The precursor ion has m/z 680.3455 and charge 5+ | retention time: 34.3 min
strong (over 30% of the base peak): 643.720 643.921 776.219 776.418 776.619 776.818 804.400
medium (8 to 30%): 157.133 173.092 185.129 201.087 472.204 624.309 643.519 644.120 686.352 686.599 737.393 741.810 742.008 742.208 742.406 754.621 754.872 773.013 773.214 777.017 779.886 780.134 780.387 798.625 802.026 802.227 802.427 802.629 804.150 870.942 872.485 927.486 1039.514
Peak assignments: 157.13 -> a2, 185.13 -> b2, 624.31 -> y5, 643.52 -> y28^5, 643.72 -> y28^5 isotope, 643.92 -> y28^5 2nd isotope, 644.12 -> y28^5 3rd isotope, 737.39 -> y6, 870.94 -> y15^2, 927.49 -> y16^2, 1039.51 -> y27^3
Candidates: {"IAPTGTDVRFDENQISEGRNFANKLYNATR": "60%", "another sequence or form": "40%"}
Observed mass: 3396.691 Da

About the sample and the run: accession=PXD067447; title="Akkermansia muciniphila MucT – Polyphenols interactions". Taxonomy: Akkermansia muciniphila ATCC BAA-835. The digesting enzyme was trypsin. The spectra come from Orbitrap Exploris 480, and fragmentation was by HCD.